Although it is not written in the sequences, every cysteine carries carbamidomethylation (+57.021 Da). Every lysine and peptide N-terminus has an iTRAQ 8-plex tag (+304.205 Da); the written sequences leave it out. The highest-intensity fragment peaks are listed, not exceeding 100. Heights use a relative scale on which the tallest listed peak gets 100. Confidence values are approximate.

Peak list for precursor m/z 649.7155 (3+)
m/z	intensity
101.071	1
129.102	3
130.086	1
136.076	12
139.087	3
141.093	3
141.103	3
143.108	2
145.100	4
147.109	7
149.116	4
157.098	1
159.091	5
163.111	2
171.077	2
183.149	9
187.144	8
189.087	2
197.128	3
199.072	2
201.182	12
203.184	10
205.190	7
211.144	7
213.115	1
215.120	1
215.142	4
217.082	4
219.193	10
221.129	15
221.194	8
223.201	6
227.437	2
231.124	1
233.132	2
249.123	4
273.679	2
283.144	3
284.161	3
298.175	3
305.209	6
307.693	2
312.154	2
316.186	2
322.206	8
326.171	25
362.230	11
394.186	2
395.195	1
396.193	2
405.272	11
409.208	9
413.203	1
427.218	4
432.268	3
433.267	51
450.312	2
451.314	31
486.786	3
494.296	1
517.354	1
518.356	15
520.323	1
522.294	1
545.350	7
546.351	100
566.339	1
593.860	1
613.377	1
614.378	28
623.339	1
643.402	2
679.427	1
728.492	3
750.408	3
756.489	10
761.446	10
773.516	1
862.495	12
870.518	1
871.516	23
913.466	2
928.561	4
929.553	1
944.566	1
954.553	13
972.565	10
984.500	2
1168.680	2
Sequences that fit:
#1 GALPLDTITFYK (prob. 99%)
Calculated mass: 1946.1338 Da | Error: -4.7 ppm | Backbone bonds with an ion: 11 of 11 | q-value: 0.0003 | Measured neutral mass: 1946.125 Da | Residues the ladder does not order: none
Matched peaks:
136.076,Imm-Y
183.149,int. LP-CO
189.087,int. DT-CO
199.072,int. DT-H2O
211.144,int. LP
217.082,int. DT
221.129,int. TF-CO
249.123,int. TF
298.175,int. TIT-H2O
305.209,cleaved tag
307.693,y2 2+
316.186,int. TIT
326.171,int. PLD
362.230,b1
405.272,a2
427.218,int. PLDT
433.267,b2
451.314,y1
518.356,a3
546.351,b3
614.378,y2
643.402,b4
728.492,a5
756.489,b5
761.446,y3
862.495,y4
871.516,b6
944.566,a7
954.553,b7-H2O
972.565,b7
1168.680,b9-H2O

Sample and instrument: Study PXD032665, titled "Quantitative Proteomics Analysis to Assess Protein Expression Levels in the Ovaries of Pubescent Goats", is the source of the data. The material is from Capra hircus. Conditions of this sample: strain: Anhui white goat; material: ovary; itraq mix: prepubertal and pubertal ovaries. Digest: trypsin. Mass spectrometer used: Q Exactive HF.